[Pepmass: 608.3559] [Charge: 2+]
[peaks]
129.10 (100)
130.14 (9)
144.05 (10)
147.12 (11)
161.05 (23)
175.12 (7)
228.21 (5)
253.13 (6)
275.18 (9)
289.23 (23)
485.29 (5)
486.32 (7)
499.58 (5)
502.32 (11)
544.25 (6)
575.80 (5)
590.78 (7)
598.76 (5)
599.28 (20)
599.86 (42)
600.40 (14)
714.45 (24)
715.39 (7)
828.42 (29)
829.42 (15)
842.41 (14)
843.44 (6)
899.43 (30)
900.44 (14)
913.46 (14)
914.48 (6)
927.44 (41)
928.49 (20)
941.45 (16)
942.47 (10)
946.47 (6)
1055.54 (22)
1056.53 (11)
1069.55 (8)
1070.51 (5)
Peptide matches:
1. LRSEIDNVK(me)K (0.85)
Modified residues: methylation on K9; Chemical formula: C52H94N16O17; Theoretical neutral mass: 1214.6983 Da; Mass error: -0.9 ppm; Explained intensity: 51%; Cleavages seen: 6 of 9; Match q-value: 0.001; Protein's organism: Homo sapiens; Precursor neutral mass: 1214.697 Da
Peak assignments: [(129.10, "y1-18"), (147.12, "y1"), (253.13, "b2-17"), (289.23, "y2"), (485.29, "y4-17"), (486.32, "b4"), (502.32, "y4"), (714.45, "b6"), (715.39, "b6 isotope"), (828.42, "b7"), (829.42, "b7 isotope"), (842.41, "y7-17"), (843.44, "y7-17 isotope"), (927.44, "b8"), (946.47, "y8"), (1069.55, "b9"), (1070.51, "b9 isotope")]

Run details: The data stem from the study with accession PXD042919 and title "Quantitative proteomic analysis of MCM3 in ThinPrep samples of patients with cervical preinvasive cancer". Species: Homo sapiens. Recorded for this sample: material: cervical cytology cells (ThinPrep liquid-based sample); method: Orbitrap Fusion, DDA. Enzyme used for proteolysis: trypsin. Low-resolution MS/MS; allow 0.5 m/z on fragment masses.